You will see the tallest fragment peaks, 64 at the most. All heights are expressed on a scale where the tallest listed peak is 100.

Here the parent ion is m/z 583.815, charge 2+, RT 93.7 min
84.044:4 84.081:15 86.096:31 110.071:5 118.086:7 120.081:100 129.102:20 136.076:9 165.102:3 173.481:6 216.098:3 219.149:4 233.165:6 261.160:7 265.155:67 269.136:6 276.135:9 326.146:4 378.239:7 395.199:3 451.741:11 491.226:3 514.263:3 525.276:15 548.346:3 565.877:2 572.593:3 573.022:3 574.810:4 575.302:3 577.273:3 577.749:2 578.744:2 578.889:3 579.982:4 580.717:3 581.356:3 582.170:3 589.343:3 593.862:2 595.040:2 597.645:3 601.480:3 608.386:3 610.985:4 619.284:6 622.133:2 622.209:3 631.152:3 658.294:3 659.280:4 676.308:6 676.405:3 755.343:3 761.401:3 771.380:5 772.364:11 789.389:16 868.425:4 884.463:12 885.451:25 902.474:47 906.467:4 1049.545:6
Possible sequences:
1. FQNTQGLIFV, high, 98%
PTMs: none
Formula: C55H83N13O15
Theoretical neutral mass: 1165.6132 Da
Intensity explained: 69%
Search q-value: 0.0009
Order not shown by the fragments: F1-Q2, N3-T4
Peaks accounted for: 118.086 [y1], 265.155 [y2], 378.239 [y3], 548.346 [y5], 676.405 [y6], 276.135 [b2], 491.226 [b4], 619.284 [b5], 676.308 [b6], 789.389 [b7], 902.474 [b8], 1049.545 [b9], 658.294 [b6-H2O], 659.280 [b6-NH3], 771.380 [b7-H2O], 772.364 [b7-NH3], 884.463 [b8-H2O], 885.451 [b8-NH3], 574.810 [parent-H2O^2+], 575.302 [parent-NH3^2+], 216.098 [internal-NT], 233.165 [internal-IF-CO], 261.160 [internal-IF], 84.044 [Q-NH3 immonium], 86.096 [L/I immonium], 120.081 [F immonium]

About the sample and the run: organism=Homo sapiens. Recorded for this sample: run type: fraction series; strain: SK-N-MC expressing HLA-A*02:01; material: cells; health: Ewing sarcoma; treatment: interferon gamma; dose: 100 IU/mL; time: 24 h; extract: HLA class I peptides (bb7.2 immunoprecipitation); fraction: 8. The spectra come from peptides that were not subjected to protease digestion. Which instrument and fragmentation? Orbitrap Fusion and HCD.